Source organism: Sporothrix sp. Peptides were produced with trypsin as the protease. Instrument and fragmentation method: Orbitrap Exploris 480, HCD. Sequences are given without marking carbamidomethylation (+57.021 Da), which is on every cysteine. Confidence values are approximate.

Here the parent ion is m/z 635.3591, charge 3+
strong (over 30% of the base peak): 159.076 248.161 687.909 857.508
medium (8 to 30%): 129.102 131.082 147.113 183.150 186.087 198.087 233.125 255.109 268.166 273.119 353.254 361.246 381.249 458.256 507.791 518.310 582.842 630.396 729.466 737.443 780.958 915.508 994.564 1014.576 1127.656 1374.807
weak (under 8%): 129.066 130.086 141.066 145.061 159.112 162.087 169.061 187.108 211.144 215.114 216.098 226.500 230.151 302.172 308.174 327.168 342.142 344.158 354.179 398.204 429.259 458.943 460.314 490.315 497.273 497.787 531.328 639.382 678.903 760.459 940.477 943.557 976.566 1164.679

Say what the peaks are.
y13++ 687.909
y8 857.508
b2 159.076
y2 248.161
a2 131.082
y9 994.564
internal GQ 186.087
internal SGQ 273.119
internal PLGIH 518.310
b3-H2O 198.087
y1 147.113
y3 361.246
y15++ 780.958
internal PLG 268.166
internal SGQ-H2O 255.109
y13 1374.807
internal PLGI 381.249
y1-H2O 129.102
y14++ 737.443
y11++ 582.842
internal PL-CO 183.150
internal SG 145.061
internal SV-CO 159.112
y1-NH3 130.086
y9++ 497.787
y12++ 639.382
y11 1164.679
y9-H2O 976.566
b4 344.158
b3 216.098
internal PSNV 398.204
internal PSNVV 497.273
y13-H2O++ 678.903
b2-H2O 141.066
y2-H2O 230.151
internal PL 211.144
y8++ 429.259
y7 760.459
internal SV 187.108
y4 460.314
internal GIH 308.174

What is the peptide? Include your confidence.
ASGQSVPLGIHPSNVVITK, 99%

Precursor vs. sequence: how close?
The expected m/z is 635.3582, making the error +1.4 ppm.

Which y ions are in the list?
y1, y2, y3, y4, y7, y8, y9, y11, y12, y13, y14 and y15.

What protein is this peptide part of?
60S ribosomal protein L26A (RPL26A, A0ABP0D6P0, Sporothrix epigloea), residues 90 to 108.

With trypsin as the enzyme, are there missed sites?
No missed sites.